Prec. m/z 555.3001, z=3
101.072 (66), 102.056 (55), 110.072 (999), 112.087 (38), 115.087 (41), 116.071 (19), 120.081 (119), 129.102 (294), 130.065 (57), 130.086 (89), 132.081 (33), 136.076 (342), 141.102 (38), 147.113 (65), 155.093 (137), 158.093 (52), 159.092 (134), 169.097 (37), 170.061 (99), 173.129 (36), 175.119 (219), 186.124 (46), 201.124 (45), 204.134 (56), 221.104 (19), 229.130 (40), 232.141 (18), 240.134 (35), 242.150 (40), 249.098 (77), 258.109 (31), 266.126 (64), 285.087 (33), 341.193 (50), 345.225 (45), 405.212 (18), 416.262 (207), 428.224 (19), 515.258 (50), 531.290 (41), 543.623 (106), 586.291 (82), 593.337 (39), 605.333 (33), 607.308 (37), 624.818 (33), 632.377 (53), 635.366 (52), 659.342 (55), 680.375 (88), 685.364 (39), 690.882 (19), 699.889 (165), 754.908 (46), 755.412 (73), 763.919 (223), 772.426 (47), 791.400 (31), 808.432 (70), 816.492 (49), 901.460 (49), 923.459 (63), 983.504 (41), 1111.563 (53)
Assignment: HQEVLREIQDAVAR [99%]
Modifications: none; Error: -1.0 ppm; Intensity explained: 50%; Backbone bonds with an ion: 10 of 13; Protein match: Antigen peptide transporter 2 (TAP2, Q03519); Location: 314-327; Organism: Homo sapiens; Measured neutral mass: 1662.878 Da
Peak identities:
ion	m/z
immonium H	110.072
y13(2+)	763.919
y1	175.119
y4	416.262
y12(2+)	699.889
b2-17	249.098
y7-17	755.412
immonium Q	101.072
b2	266.126
y6	659.342
immonium E	102.056
y11(2+)	635.366
y1-17	158.093
y8	901.460
y7	772.426
y13-18(2+)	754.908
y3	345.225
y5	531.290
y2-17	229.130
IQ internal	242.150
immonium R-17	112.087
b10(2+)	624.818
QE internal	258.109
y12-18(2+)	690.882

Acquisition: Sample species: Homo sapiens. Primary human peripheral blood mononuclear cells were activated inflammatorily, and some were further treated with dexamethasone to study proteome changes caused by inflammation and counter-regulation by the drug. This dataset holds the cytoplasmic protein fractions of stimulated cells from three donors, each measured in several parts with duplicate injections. The sample: material: peripheral blood mononuclear cells; treatment: inflammatory stimulation; extract: cytoplasmic protein fraction; method: Q Exactive, shotgun LC-MS/MS. Proteins were cut into peptides with trypsin. Acquired with HCD fragmentation.